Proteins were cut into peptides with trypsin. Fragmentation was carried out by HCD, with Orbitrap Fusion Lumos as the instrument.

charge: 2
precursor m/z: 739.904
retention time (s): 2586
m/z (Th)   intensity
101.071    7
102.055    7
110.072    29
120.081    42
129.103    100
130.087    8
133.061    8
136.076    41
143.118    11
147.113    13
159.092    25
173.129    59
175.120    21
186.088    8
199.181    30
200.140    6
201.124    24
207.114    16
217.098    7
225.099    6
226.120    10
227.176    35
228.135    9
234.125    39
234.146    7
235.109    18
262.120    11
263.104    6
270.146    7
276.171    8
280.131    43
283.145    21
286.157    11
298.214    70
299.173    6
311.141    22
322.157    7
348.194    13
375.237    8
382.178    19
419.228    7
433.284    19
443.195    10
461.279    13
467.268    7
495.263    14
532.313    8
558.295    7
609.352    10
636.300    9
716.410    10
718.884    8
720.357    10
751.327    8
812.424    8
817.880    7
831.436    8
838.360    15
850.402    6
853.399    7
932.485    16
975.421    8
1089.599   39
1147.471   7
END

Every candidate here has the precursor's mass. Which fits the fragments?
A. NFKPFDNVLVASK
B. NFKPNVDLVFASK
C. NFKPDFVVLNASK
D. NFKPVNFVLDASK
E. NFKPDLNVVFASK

C - NFKPDFVVLNASK. b and y ions matched to peaks: 5 for A, 5 for B, 7 for C, 5 for D and 5 for E.

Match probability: 0.99
Annotated peaks: y1-H2O = 129.103; Imm-F = 120.081; y10 = 1089.599; a2 = 234.125; y1 = 147.113; b2 = 262.120; y11^2 = 609.352; y5 = 532.313; y1-NH3 = 130.087; y2 = 234.146; y4 = 419.228